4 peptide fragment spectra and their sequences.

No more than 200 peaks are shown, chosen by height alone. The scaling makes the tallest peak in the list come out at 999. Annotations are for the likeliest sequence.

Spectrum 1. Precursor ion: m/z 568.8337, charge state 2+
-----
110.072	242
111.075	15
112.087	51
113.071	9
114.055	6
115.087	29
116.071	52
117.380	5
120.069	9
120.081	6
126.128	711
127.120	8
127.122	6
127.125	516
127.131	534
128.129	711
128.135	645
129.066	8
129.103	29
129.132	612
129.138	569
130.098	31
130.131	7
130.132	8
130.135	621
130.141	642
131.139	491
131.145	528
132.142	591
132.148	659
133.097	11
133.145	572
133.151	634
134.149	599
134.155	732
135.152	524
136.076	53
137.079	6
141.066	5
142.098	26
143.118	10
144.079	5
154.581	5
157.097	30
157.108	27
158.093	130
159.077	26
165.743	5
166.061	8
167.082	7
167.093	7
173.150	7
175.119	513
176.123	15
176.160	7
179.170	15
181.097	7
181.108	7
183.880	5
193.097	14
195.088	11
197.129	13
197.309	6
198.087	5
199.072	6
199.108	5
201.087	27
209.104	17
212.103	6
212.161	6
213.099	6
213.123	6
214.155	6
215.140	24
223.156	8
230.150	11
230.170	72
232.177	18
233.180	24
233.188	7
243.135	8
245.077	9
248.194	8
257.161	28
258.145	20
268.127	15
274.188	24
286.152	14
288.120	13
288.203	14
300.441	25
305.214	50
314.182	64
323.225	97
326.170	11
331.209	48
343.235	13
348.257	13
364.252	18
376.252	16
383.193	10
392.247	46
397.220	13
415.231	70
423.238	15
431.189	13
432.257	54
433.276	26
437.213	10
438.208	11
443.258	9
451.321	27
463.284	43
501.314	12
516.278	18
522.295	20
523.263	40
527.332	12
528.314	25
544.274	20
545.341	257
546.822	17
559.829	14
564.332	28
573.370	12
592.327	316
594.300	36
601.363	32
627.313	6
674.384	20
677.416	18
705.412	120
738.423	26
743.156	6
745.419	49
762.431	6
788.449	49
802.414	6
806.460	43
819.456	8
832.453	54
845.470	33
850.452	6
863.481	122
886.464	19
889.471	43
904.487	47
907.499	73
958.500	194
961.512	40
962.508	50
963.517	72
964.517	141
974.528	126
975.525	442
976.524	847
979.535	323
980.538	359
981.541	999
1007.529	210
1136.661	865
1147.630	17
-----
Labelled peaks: 175.119 is y1 +R | 274.188 is y2 +V | 331.209 is y3 +G | 432.257 is y4 +T | 545.341 is y5 +I | 674.384 is y6 +E | 745.419 is y7 +A | 392.247 is b1 +(+304.21)-S | 463.284 is b2 +A | 592.327 is b3 +E | 705.412 is b4 +I | 806.460 is b5 +T | 863.481 is b6 +G | 157.108 is y1-H2O | 158.093 is y1-NH3 | 257.161 is y2-NH3 | 314.182 is y3-NH3 | 415.231 is y4-NH3 | 527.332 is y5-H2O | 528.314 is y5-NH3 | 788.449 is b5-H2O | 845.470 is b6-H2O | 364.252 is a1 | 564.332 is a3 | 677.416 is a4 | 559.829 is p-H2O++ | 1136.661 is p | 258.145 is int(TGV) | 112.087 is R-NH3 immonium | 305.214 is intact tag | 126.128 is reporter ion | 127.120 is reporter ion | 127.122 is reporter ion | 127.125 is reporter ion | 127.131 is reporter ion | 128.129 is reporter ion | 128.135 is reporter ion | 129.132 is reporter ion | 129.138 is reporter ion | 130.131 is reporter ion | 130.132 is reporter ion | 130.135 is reporter ion | 130.141 is reporter ion | 131.139 is reporter ion | 131.145 is reporter ion | 132.142 is reporter ion | 132.148 is reporter ion | 133.145 is reporter ion | 133.151 is reporter ion | 134.149 is reporter ion | 134.155 is reporter ion | 135.152 is reporter ion | 176.123 is y1 M+1
Call: (+304.21)-SAEITGVR
Confidence: 99%
Runners-up: nothing close
Cleavages seen: 7 of 7
Residues the ladder does not order: none

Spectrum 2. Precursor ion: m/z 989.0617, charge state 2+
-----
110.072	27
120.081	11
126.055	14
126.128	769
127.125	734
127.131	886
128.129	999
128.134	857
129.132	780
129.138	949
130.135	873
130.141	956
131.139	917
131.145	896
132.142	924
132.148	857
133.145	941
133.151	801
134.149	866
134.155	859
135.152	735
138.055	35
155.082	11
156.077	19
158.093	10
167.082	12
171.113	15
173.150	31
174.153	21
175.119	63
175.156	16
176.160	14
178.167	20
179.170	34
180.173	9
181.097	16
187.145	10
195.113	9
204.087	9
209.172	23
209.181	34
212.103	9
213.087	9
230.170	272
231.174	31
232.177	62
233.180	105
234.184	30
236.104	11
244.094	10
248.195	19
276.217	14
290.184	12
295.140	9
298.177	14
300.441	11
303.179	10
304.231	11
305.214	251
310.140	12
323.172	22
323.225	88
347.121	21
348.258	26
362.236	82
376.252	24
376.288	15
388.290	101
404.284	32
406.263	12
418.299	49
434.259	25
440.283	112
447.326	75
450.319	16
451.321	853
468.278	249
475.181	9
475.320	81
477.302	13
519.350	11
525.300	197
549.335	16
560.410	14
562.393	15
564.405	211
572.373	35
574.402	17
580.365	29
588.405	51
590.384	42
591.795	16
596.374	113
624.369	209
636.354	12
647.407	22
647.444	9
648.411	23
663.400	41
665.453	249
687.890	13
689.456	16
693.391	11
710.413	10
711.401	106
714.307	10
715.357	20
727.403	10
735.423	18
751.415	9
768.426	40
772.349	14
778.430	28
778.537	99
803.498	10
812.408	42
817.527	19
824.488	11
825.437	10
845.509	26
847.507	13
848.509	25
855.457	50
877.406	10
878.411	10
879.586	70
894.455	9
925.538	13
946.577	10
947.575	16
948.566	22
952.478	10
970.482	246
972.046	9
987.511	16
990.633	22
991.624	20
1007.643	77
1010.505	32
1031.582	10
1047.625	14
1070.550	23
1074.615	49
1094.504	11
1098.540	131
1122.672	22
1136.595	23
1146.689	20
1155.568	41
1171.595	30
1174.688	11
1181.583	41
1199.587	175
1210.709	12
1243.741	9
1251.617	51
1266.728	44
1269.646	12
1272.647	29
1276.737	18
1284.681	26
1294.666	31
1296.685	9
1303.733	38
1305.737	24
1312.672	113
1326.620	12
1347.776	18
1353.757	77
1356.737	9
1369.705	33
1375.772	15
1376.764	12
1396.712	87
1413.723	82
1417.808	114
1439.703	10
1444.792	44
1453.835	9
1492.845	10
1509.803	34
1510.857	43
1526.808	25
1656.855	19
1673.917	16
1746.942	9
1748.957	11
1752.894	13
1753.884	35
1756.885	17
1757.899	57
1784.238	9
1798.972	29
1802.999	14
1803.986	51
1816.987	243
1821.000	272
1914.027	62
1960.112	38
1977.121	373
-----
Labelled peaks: 451.321 is y1 +K(+304.21) | 564.405 is y2 +I | 665.453 is y3 +T | 778.537 is y4 +L | 879.586 is y5 +T | 1007.643 is y6 +Q | 1122.672 is y7 +D | 1266.728 is y9 +GS | 1353.757 is y10 +S | 468.278 is b1 +(+304.21)-Y | 525.300 is b2 +G | 624.369 is b3 +V | 711.401 is b4 +S | 768.426 is b5 +G | 855.457 is b6 +S | 970.482 is b7 +D | 1098.540 is b8 +Q | 1199.587 is b9 +T | 1312.672 is b10 +L | 1413.723 is b11 +T | 1526.808 is b12 +I | 647.444 is y3-H2O | 693.391 is b4-H2O | 952.478 is b7-H2O | 1181.583 is b9-H2O | 1294.666 is b10-H2O | 440.283 is a1 | 596.374 is a3 | 1070.550 is a8 | 1171.595 is a9 | 1284.681 is a10 | 1977.121 is p | 244.094 is int(DQ) | 347.121 is int(SGSD) | 305.214 is intact tag | 126.128 is reporter ion | 127.125 is reporter ion | 127.131 is reporter ion | 128.129 is reporter ion | 128.134 is reporter ion | 129.132 is reporter ion | 129.138 is reporter ion | 130.135 is reporter ion | 130.141 is reporter ion | 131.139 is reporter ion | 131.145 is reporter ion | 132.142 is reporter ion | 132.148 is reporter ion | 133.145 is reporter ion | 133.151 is reporter ion | 134.149 is reporter ion | 134.155 is reporter ion | 135.152 is reporter ion
Call: (+304.21)-YGVSGSDQTLTIK(+304.21)
Confidence: 99%
Runners-up: nothing close
Cleavages seen: 12 of 12
Residues the ladder does not order: none

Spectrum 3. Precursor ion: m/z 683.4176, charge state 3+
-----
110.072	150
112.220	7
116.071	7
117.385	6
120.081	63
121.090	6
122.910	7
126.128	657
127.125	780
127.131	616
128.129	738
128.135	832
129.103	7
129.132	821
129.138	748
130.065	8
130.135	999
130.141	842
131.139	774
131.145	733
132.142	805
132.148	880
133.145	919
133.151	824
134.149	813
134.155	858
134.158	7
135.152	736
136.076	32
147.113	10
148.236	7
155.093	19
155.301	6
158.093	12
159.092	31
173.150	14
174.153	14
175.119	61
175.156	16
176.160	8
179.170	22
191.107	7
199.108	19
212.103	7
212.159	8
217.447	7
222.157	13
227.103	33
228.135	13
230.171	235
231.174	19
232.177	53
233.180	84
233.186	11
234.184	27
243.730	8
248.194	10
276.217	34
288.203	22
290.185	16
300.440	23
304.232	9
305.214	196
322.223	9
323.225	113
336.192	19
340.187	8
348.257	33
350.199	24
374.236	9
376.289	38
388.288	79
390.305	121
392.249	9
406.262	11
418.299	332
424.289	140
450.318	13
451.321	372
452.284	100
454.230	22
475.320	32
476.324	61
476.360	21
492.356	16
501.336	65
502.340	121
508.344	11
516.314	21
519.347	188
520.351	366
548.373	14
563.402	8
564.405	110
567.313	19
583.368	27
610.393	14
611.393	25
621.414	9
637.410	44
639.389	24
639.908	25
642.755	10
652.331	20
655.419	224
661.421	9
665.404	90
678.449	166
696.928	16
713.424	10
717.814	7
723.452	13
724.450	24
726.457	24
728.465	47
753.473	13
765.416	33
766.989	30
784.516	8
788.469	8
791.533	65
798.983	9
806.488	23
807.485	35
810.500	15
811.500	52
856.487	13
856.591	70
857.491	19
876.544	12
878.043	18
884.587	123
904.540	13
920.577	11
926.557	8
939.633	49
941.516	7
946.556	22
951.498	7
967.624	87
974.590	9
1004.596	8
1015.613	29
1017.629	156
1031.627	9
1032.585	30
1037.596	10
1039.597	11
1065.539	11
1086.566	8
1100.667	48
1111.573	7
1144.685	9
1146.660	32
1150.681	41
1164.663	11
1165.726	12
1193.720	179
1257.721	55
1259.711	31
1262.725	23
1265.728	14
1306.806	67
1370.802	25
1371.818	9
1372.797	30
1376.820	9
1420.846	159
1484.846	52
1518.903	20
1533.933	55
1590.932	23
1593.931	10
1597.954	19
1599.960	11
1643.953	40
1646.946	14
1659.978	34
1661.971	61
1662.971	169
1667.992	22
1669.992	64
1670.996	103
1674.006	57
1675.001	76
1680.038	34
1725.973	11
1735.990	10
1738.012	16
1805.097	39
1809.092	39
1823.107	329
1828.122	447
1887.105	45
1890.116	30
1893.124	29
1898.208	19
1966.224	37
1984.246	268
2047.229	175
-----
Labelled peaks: 451.321 is y1 +K(+304.21) | 564.405 is y2 +I | 678.449 is y3 +N | 791.533 is y4 +I | 920.577 is y5 +E | 1017.629 is y6 +P | 1164.663 is y7 +M(+15.99) | 798.983 is y8++ +K(+304.21) | 452.284 is b1 +(+304.21)-F | 884.587 is b2 +K(+304.21) | 1031.627 is b3 +M(+15.99) | 516.314 is b3++ | 1257.721 is b5 +PE | 1370.802 is b6 +I | 1484.846 is b7 +N | 661.421 is y3-NH3 | 1100.667 is y7-CH4SO | 1146.660 is y7-H2O | 766.989 is y8-CH4SO++ | 967.624 is b3-CH4SO | 1193.720 is b5-CH4SO | 1306.806 is b6-CH4SO | 1420.846 is b7-CH4SO | 1533.933 is b8-CH4SO | 424.289 is a1 | 856.591 is a2 | 120.081 is F immonium | 305.214 is intact tag | 126.128 is reporter ion | 127.125 is reporter ion | 127.131 is reporter ion | 128.129 is reporter ion | 128.135 is reporter ion | 129.132 is reporter ion | 129.138 is reporter ion | 130.135 is reporter ion | 130.141 is reporter ion | 131.139 is reporter ion | 131.145 is reporter ion | 132.142 is reporter ion | 132.148 is reporter ion | 133.145 is reporter ion | 133.151 is reporter ion | 134.149 is reporter ion | 134.155 is reporter ion | 134.158 is reporter ion | 135.152 is reporter ion
Call: (+304.21)-FK(+304.21)M(+15.99)PEINIK(+304.21)
Confidence: 99%
Runners-up: nothing close
Cleavages seen: 8 of 8
Residues the ladder does not order: none

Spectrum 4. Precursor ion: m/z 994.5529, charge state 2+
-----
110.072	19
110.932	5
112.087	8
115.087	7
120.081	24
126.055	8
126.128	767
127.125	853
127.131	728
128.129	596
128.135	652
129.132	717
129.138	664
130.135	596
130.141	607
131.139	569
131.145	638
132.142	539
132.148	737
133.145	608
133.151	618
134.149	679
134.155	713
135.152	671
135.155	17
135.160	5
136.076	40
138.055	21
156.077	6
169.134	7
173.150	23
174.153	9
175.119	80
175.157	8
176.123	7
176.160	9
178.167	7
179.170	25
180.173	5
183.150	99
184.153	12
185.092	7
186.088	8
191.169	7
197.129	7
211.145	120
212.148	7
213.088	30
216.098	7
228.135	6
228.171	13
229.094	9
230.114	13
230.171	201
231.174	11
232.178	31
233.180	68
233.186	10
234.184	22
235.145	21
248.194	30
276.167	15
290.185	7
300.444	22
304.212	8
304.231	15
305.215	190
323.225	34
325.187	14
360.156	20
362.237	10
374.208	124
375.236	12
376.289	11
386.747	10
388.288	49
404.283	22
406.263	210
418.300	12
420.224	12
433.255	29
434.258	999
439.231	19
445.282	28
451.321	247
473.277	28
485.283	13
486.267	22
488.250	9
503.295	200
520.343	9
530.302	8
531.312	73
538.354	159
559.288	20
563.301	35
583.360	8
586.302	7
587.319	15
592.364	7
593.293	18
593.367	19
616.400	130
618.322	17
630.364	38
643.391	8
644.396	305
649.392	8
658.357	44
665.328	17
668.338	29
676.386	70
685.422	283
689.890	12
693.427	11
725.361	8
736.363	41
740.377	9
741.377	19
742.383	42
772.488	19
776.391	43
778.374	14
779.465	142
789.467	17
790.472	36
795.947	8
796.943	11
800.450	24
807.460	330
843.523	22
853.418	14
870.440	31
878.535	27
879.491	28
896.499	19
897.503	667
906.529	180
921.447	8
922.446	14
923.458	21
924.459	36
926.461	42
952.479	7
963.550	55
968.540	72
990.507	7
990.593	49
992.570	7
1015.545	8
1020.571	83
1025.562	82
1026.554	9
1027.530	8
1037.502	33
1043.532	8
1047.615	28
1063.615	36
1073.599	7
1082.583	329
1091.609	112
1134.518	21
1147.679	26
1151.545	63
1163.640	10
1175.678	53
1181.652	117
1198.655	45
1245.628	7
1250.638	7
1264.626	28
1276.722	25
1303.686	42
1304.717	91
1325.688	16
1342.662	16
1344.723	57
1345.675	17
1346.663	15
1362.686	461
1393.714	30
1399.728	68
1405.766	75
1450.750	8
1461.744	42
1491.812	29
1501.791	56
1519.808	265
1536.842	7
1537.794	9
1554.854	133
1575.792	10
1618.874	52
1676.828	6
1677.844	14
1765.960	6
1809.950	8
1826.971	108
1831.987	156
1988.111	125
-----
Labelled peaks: 451.321 is y1 +K(+304.21) | 538.354 is y2 +S | 685.422 is y3 +F | 800.450 is y4 +D | 897.503 is y5 +P | 968.540 is y6 +A | 1025.562 is y7 +G | 1082.583 is y8 +G | 1181.652 is y9 +V | 1344.723 is y10 +Y | 1554.854 is y12 +PL | 434.258 is b1 +(+304.21)-E | 531.312 is b2 +P | 644.396 is b3 +L | 807.460 is b4 +Y | 906.529 is b5 +V | 963.550 is b6 +G | 1020.571 is b7 +G | 1091.609 is b8 +A | 1303.686 is b10 +PD | 1450.750 is b11 +F | 1537.794 is b12 +S | 520.343 is y2-H2O | 879.491 is y5-H2O | 1163.640 is y9-H2O | 1536.842 is y12-H2O | 1073.599 is b8-H2O | 406.263 is a1 | 616.400 is a3 | 779.465 is a4 | 878.535 is a5 | 992.570 is a7 | 1063.615 is a8 | 1988.111 is p | 183.150 is int(PL-CO) | 185.092 is int(PD-CO) | 186.088 is int(GGA) | 211.145 is int(PL) | 213.088 is int(PD) | 360.156 is int(PDF) | 374.208 is int(PLY) | 473.277 is int(PLYV) | 530.302 is int(PLYVG) | 587.319 is int(PLYVGG) | 120.081 is F immonium | 136.076 is Y immonium | 305.215 is intact tag | 126.128 is reporter ion | 127.125 is reporter ion | 127.131 is reporter ion | 128.129 is reporter ion | 128.135 is reporter ion | 129.132 is reporter ion | 129.138 is reporter ion | 130.135 is reporter ion | 130.141 is reporter ion | 131.139 is reporter ion | 131.145 is reporter ion | 132.142 is reporter ion | 132.148 is reporter ion | 133.145 is reporter ion | 133.151 is reporter ion | 134.149 is reporter ion | 134.155 is reporter ion | 135.152 is reporter ion | 135.155 is reporter ion | 135.160 is reporter ion | 184.153 is int(PL-CO) M+1 | 212.148 is int(PL) M+1
Call: (+304.21)-EPLYVGGAPDFSK(+304.21)
Confidence: 99%
Runners-up: nothing close
Cleavages seen: 12 of 12
Residues the ladder does not order: none

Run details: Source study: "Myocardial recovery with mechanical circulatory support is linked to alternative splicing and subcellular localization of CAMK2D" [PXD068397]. The sample analysed here came from Homo sapiens. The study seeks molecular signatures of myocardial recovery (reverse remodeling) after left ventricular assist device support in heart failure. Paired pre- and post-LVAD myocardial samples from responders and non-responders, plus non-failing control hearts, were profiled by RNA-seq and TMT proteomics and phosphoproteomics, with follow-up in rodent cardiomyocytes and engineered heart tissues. Proteins were subjected to digestion with trypsin. The experiment used Q Exactive HF-X as its mass spectrometer. Note that fragments of known charge are reported as if singly charged.